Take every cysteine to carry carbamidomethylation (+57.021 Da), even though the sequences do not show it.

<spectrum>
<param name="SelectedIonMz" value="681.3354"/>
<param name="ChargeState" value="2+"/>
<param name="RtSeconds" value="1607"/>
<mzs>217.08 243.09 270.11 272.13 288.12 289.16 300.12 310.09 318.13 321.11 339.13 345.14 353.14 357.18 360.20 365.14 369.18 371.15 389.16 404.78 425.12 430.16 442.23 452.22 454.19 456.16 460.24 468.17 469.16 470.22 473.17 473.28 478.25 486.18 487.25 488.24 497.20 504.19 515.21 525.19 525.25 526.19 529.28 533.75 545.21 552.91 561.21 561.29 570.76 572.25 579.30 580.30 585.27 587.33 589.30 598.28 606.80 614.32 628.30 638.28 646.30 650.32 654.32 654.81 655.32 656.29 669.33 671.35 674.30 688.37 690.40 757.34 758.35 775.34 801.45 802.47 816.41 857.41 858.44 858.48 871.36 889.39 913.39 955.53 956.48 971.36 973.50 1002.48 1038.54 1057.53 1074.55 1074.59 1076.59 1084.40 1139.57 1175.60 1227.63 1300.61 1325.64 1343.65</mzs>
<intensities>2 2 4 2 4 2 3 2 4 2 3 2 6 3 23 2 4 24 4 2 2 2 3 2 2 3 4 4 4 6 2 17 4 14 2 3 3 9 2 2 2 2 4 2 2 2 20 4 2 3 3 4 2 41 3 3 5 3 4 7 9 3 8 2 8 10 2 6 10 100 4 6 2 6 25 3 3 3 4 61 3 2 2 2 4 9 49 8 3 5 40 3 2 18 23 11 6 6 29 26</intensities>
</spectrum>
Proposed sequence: DATTDGLTNLANR
Certainty: 99%
Modified residues: none
Elemental formula: C54H92N18O23
Share of listed intensity explained: 64%
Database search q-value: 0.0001
From protein: diguanylate cyclase (dgcB, A0A0H3CAN8)
Protein positions: 179-191
Species: Caulobacter vibrioides
Observed mass: 1360.656 Da
Stretches of unproven order: D1-A2, N12-R13
Matched peaks:
289.16  y2
360.20  y3
473.28  y4
587.33  y5
688.37  y6
801.45  y7
858.48  y8
973.50  y9
487.25  y9^2
1074.55  y10
1175.60  y11
288.12  b3
389.16  b4
504.19  b5
561.21  b6
674.30  b7
775.34  b8
889.39  b9
1002.48  b10
671.35  y6-NH3
956.48  y9-NH3
478.25  y9-H2O^2
1057.53  y10-NH3
579.30  y11-H2O^2
270.11  b3-H2O
371.15  b4-H2O
486.18  b5-H2O
656.29  b7-H2O
757.34  b8-H2O
871.36  b9-H2O
646.30  a7
217.08  TD internal
300.12  TTD-H2O internal
318.13  TTD internal

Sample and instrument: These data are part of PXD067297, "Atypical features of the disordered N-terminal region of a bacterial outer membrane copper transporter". Origin (species): Caulobacter vibrioides NA1000. Sample conditions: strain: NA1000; medium: PYE. Proteins were subjected to digestion with trypsin. Acquired on timsTOF Pro.